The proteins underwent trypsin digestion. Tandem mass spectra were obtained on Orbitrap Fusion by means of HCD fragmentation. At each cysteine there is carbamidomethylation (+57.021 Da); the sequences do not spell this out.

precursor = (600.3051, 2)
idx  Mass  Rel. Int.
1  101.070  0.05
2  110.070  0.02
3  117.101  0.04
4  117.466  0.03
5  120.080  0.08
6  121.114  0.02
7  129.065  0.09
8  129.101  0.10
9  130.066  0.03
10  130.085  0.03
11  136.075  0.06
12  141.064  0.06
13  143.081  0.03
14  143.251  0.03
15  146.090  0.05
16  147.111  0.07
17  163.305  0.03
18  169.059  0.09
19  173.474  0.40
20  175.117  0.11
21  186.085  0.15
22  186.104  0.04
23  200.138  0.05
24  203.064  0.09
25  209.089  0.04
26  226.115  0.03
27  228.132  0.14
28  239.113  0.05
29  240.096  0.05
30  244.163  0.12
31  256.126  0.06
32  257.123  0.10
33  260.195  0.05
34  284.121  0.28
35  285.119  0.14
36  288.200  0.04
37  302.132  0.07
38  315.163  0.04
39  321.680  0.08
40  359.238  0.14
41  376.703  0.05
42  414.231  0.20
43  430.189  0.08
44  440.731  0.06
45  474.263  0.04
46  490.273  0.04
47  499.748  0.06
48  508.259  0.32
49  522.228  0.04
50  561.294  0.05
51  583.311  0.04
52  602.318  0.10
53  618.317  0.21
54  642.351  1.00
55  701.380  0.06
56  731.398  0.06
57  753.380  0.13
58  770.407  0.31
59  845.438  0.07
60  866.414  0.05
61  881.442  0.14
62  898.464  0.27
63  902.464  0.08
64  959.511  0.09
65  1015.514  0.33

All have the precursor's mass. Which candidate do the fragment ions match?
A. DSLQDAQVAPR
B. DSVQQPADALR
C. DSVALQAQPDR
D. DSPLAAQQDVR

B fits best.

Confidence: 99%
What each peak is: y1 = 175.117 | y2 = 288.200 | y3 = 359.238 | y4 = 474.263 | y6 = 642.351 | y6++ = 321.680 | y7 = 770.407 | y8 = 898.464 | b2 = 203.064 | b3 = 302.132 | b4 = 430.189 | y7-NH3 = 753.380 | y7-H2O++ = 376.703 | y8-NH3 = 881.442 | y8-H2O++ = 440.731 | b3-H2O = 284.121 | int. VQ-CO = 200.138 | int. QP = 226.115 | int. VQ = 228.132 | int. QQ = 257.123 | int. SVQ = 315.163 | immonium Q = 101.070